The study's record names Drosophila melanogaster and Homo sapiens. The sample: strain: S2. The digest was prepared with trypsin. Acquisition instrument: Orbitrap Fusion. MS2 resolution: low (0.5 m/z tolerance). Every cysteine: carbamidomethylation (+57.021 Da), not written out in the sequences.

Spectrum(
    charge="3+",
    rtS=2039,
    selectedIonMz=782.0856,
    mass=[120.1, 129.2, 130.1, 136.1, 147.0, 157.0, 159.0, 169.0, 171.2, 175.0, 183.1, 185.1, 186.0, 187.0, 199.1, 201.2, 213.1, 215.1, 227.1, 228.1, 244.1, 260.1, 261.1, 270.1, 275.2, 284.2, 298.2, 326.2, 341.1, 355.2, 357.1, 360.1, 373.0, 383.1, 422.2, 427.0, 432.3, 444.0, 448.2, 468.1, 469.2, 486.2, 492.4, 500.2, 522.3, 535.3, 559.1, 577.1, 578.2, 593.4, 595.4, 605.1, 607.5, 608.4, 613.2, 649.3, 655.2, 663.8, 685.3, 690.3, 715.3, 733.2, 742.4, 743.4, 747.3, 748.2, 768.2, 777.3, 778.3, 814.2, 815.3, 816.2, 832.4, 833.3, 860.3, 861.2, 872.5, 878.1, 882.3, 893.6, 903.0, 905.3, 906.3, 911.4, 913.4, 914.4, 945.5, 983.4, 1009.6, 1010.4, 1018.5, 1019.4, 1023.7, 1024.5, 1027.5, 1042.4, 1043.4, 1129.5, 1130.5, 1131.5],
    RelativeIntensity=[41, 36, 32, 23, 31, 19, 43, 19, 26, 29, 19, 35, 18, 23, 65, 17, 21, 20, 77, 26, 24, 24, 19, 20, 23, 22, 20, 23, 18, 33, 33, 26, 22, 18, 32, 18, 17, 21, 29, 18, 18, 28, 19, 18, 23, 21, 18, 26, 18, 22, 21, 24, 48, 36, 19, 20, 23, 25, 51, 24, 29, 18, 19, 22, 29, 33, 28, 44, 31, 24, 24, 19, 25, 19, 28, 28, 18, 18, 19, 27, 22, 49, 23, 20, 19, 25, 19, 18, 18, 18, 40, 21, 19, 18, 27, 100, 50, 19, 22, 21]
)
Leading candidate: LAITCPNKEWLLQSIEGMIK
Reliability: near certain, 99%
Modified residues: only the fixed ones | Explained intensity: 22% | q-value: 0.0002 | Observed mass: 2343.235 Da | Order not shown by the fragments: L1-A2, T4-C5, P6-E9, G17-M18
Assigned peaks: {"y1+": 147.0, "a2+": 157.0, "Imm-W": 159.0, "b2+": 185.1, "y2+": 260.1, "b3+": 298.2, "y4+": 448.2, "b5+ or y5-H2O+": 559.1, "y5+": 577.1, "b10++": 607.5, "b11++": 663.8, "y6+": 690.3, "y7+": 777.3, "y15++": 893.6, "y8+": 905.3, "y8+ 13C": 906.3, "y9+": 1018.5, "y9+ 13C": 1019.4, "b9+": 1027.5}